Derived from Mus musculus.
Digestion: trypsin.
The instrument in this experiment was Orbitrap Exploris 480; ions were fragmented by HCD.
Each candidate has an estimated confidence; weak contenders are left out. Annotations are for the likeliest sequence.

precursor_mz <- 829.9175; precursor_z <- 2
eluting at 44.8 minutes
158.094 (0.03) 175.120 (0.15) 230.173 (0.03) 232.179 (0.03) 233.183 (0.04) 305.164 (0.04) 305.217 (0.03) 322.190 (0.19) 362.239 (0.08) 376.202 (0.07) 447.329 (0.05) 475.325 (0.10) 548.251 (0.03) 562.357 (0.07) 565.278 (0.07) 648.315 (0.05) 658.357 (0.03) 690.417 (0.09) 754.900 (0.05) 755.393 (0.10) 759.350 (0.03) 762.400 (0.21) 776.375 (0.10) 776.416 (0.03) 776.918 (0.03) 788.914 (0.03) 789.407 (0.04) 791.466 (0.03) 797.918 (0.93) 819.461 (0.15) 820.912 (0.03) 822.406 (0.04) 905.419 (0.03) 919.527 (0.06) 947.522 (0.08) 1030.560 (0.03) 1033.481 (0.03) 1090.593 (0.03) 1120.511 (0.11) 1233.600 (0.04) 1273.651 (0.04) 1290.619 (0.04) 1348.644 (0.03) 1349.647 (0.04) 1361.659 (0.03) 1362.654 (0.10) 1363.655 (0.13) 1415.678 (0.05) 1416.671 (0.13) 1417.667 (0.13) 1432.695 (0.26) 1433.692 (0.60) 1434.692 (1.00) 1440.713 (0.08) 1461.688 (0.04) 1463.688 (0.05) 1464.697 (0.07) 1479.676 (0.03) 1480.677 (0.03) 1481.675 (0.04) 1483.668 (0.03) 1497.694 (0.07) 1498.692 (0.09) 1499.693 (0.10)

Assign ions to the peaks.
y1-NH3 at 158.094, y1 at 175.120, y2-NH3 at 305.164, intact tag at 305.217, y2 at 322.190, b1 at 362.239, a2 at 447.329, b2 at 475.325, y4-NH3 at 548.251, b3 at 562.357, y4 at 565.278, y5-CH4SO at 648.315, b4 at 690.417, y6-CH4SO at 776.375, a5 at 791.466, p-CH4SO++ at 797.918, b5 at 819.461, p-H2O++ at 820.912, y7-CH4SO at 905.419, a6 at 919.527, b6 at 947.522, b7-CH4SO at 1030.560, y8-CH4SO at 1033.481, y9-CH4SO at 1120.511, y10-CH4SO at 1233.600, b9-CH4SO at 1273.651

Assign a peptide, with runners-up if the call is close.
[TMTpro]-GISQEQM[Oxidation]NEFR (prob. 99%)

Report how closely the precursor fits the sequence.
Against the calculated m/z of 829.9100, the error is +9.0 ppm.

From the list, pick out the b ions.
b1, b2, b3, b4, b5 and b6.

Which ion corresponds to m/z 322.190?
Ion: y2. m/z: 322.190. Corresponds to the last 2 residues (FR), charge 1+.